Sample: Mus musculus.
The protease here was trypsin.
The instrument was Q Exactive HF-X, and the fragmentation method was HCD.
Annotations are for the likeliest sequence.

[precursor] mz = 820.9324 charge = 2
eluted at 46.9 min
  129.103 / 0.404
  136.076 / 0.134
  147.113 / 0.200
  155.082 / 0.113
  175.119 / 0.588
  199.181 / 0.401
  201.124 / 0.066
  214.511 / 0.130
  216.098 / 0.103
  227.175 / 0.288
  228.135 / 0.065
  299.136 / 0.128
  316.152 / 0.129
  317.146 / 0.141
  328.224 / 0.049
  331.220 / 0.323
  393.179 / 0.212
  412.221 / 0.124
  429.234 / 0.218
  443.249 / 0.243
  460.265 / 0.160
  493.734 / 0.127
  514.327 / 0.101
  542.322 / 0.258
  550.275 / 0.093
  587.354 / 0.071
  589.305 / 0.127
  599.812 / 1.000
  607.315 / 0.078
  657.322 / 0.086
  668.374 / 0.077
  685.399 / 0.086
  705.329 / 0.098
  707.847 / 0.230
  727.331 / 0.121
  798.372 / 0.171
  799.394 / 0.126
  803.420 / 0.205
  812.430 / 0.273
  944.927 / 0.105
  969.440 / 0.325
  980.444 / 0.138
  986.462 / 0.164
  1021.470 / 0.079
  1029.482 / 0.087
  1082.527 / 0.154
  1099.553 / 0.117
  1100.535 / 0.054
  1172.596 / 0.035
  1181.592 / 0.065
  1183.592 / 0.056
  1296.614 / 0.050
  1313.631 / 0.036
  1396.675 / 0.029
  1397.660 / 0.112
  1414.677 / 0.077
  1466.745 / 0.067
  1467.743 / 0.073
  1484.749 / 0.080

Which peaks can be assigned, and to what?
y1+ at 175.119 | y2+ at 331.220 | y3+ at 460.265 | y4+ at 589.305 | y8+ at 986.462 | y8++ at 493.734 | y9+ at 1099.553 | y9++ at 550.275 | y10++ at 599.812 | y11+ at 1313.631 | y11++ at 657.322 | y12+ at 1414.677 | y12++ at 707.847 | b2+ at 227.175 | b3+ at 328.224 | b4+ at 443.249 | b5+ at 542.322 | b11+ at 1181.592 | b13+ at 1466.745 | y6-NH3+ at 798.372 | y8-NH3+ at 969.440 | y9-NH3+ at 1082.527 | y11-NH3+ at 1296.614 | y12-H2O+ at 1396.675 | y12-NH3+ at 1397.660 | a2+ at 199.181 | precursor-NH3++ at 812.430 | int. TDV at 316.152 | int. ITDV at 429.234 | b13+ isotope at 1467.743

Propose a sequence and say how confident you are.
IITDVIGNPEEERR [99%]

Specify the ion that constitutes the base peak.
m/z 599.812 corresponds to y10++, i.e. the last 10 residues (VIGNPEEERR), charge 2+.

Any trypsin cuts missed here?
The count is 1, after R13.

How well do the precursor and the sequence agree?
By calculation the m/z is 820.9338, which means an error of -1.6 ppm.

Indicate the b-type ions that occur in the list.
b2, b3, b4, b5, b11 and b13.